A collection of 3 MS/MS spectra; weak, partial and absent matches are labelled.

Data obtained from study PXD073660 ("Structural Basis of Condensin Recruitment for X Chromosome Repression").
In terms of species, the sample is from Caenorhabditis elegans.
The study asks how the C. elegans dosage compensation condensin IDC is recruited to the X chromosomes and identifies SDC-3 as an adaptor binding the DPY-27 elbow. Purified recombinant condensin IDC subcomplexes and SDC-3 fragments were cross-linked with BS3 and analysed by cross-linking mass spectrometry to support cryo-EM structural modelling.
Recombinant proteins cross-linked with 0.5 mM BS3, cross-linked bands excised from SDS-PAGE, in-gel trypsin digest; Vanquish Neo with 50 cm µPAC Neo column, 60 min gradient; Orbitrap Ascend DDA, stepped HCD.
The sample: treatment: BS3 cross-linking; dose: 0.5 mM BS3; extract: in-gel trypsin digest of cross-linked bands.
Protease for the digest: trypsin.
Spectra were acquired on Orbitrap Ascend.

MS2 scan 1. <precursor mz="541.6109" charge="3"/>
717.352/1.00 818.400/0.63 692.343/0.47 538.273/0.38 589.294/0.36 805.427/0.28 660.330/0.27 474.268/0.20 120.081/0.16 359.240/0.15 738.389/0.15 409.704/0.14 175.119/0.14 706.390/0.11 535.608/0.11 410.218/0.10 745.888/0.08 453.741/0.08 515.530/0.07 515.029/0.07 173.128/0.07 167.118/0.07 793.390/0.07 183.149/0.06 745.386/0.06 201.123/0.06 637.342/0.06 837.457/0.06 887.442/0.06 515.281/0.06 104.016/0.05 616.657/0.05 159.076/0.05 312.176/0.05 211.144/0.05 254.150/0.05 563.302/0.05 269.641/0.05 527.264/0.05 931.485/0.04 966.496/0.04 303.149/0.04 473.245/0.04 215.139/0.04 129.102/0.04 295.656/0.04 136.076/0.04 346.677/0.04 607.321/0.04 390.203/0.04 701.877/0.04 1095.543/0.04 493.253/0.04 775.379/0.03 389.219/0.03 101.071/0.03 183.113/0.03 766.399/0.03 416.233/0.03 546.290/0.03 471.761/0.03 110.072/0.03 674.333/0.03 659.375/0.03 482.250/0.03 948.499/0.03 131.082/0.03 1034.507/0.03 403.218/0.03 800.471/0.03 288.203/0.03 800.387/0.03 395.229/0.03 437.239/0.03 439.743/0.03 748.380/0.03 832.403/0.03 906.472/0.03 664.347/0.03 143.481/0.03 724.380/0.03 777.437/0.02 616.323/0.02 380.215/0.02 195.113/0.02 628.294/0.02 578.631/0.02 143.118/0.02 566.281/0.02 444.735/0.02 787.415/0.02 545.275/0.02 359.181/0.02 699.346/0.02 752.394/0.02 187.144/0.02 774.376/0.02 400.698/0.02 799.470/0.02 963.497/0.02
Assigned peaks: {"175.119": "y1", "288.203": "y2", "359.240": "y3", "474.268": "y4", "589.294": "y5", "660.330": "y6", "717.352": "y7", "359.181": "y7++", "818.400": "y8", "409.704": "y8++", "931.485": "y9", "303.149": "b2", "416.233": "b3", "563.302": "b4", "692.343": "b5", "346.677": "b5++", "805.427": "b6", "403.218": "b6++", "906.472": "b7", "453.741": "b7++", "963.497": "b8", "482.250": "b8++", "699.346": "y7-H2O", "800.387": "y8-H2O", "400.698": "y8-H2O++", "674.333": "b5-H2O", "787.415": "b6-H2O", "444.735": "b7-H2O++", "473.245": "b8-H2O++", "566.281": "b10-H2O++", "664.347": "a5", "777.437": "a6", "535.608": "p-H2O+++", "131.082": "internal TG-CO", "159.076": "internal TG", "187.144": "internal IT-CO", "215.139": "internal IT", "390.203": "internal LFE", "120.081": "immonium F"}
Ranking:
1) C(cam)K(me)LFEITGADDAIR	90%
Theoretical neutral mass: 1621.8134 Da
Matched intensity: 61%
Order not fixed by the main ion series: C1-K2

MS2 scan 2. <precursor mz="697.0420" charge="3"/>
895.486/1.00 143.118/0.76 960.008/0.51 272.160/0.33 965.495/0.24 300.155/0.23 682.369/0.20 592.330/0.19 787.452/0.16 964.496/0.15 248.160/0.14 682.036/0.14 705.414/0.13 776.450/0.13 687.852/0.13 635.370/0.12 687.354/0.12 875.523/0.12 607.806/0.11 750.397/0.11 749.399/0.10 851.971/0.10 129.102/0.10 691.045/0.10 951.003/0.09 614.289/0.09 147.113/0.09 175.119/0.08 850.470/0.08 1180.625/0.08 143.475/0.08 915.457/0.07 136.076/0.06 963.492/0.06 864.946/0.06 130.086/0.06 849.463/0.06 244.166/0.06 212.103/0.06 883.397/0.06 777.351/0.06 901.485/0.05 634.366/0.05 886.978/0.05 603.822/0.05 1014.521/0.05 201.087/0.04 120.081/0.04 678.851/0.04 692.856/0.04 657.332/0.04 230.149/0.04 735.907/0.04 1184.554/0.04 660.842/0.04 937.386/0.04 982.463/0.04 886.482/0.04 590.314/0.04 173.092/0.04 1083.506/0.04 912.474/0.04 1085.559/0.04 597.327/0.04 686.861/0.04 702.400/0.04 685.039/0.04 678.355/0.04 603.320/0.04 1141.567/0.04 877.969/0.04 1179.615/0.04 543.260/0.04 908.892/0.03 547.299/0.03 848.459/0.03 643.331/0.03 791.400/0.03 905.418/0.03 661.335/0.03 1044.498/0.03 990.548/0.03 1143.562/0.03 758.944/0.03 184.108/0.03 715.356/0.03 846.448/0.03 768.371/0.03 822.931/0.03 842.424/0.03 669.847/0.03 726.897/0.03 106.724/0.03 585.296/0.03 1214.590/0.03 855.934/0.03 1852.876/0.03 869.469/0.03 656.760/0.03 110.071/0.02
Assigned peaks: {"147.113": "y1", "248.160": "y2", "592.330": "y6", "705.414": "y7", "776.450": "y8", "875.523": "y9", "990.548": "y10", "702.400": "y13++", "758.944": "y14++", "787.452": "y15++", "851.971": "y16++", "895.486": "y17++", "597.327": "y17+++", "960.008": "y18++", "300.155": "b2", "1214.590": "b10", "607.806": "b10++", "657.332": "b11++", "692.856": "b12++", "749.399": "b13++", "864.946": "b16++", "129.102": "y1-H2O", "130.086": "y1-NH3", "230.149": "y2-H2O", "886.482": "y17-H2O++", "886.978": "y17-NH3++", "951.003": "y18-H2O++", "855.934": "b16-H2O++", "912.474": "b17-H2O++", "963.492": "b18-NH3++", "143.118": "a1", "272.160": "a2", "691.045": "p-H2O+++"}
Ranking:
1) (cam)-IESEGLRKEDVAIGSSITK	70%
2) IE(cam)SEGLRKEDVAIGSSITK	5%
3) anything else	25%

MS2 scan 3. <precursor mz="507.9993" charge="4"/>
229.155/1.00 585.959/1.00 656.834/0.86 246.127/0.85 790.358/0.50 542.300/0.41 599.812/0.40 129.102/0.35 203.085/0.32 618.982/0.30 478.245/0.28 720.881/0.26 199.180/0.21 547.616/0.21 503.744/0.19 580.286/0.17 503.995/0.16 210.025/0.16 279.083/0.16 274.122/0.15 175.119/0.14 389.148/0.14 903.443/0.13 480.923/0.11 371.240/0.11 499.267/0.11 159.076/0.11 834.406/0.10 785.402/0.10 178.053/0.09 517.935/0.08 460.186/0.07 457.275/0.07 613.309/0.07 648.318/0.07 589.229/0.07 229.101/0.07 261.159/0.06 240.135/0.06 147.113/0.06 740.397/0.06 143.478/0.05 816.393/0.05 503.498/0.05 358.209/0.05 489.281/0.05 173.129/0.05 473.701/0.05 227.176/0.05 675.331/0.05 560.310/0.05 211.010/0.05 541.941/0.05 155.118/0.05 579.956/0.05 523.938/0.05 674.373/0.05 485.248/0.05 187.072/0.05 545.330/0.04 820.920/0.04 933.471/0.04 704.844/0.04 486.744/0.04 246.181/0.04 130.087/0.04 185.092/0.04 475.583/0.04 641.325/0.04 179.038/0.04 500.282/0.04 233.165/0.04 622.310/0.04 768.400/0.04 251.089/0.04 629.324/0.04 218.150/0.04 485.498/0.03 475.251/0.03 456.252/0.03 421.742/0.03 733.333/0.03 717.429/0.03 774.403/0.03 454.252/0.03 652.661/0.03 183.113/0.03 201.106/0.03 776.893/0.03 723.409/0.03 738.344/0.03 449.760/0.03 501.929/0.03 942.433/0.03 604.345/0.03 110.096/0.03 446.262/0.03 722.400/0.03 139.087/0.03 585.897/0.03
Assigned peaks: {"175.119": "y1", "371.240": "y3", "500.282": "y4", "629.324": "y5", "449.760": "y7++", "542.300": "y9++", "599.812": "y10++", "656.834": "y11++", "720.881": "y12++", "480.923": "y12+++", "785.402": "y13++", "523.938": "y13+++", "820.920": "y14++", "547.616": "y14+++", "585.959": "y15+++", "618.982": "y16+++", "274.122": "b2", "389.148": "b3", "460.186": "b4", "589.229": "b5", "473.701": "b8++", "768.400": "y6-NH3", "648.318": "y11-NH3++", "776.893": "y13-NH3++", "246.127": "a2", "503.498": "p-H2O++++", "503.744": "p-NH3++++", "159.076": "internal DA-CO", "187.072": "internal DA", "503.995": "p-NH3++++ isotope"}
Ranking:
1) (carb)-MVDAEKNDANIREEPVR	75%
2) anything else	25%